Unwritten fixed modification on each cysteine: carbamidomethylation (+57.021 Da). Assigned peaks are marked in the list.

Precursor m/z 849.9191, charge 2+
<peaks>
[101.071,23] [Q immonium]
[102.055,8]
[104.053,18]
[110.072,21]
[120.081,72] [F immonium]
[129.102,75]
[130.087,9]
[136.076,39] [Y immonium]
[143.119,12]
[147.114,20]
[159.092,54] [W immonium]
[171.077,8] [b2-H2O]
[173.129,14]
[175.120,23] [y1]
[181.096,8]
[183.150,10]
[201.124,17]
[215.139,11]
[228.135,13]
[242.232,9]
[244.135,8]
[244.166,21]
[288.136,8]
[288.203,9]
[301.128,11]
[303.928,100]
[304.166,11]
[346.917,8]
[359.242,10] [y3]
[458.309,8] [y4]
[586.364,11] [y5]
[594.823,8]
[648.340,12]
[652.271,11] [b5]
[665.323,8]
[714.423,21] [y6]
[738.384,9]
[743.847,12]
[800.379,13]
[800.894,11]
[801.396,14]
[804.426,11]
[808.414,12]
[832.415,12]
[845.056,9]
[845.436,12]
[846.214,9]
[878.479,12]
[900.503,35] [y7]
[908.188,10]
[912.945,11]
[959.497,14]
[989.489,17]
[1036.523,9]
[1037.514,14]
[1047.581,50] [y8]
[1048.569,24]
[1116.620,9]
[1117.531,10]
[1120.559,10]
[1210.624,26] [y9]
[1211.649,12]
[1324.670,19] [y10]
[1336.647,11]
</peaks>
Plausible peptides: {"STWNYFWQQVLAR": "high"}
Formula: C81H111N21O20
Monoisotopic mass: 1697.8314 Da
Error: -4.6 ppm
Share of listed intensity explained: 36%
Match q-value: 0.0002
Neutral mass: 1697.824 Da

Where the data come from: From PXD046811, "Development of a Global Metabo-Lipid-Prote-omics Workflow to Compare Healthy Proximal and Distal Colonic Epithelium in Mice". Sampled organism(s): Mus musculus. Sample conditions: genotype: wild type; health: healthy. The protein sample was treated with trypsin for digestion. Fragmentation was carried out by HCD, with Q Exactive HF-X as the instrument.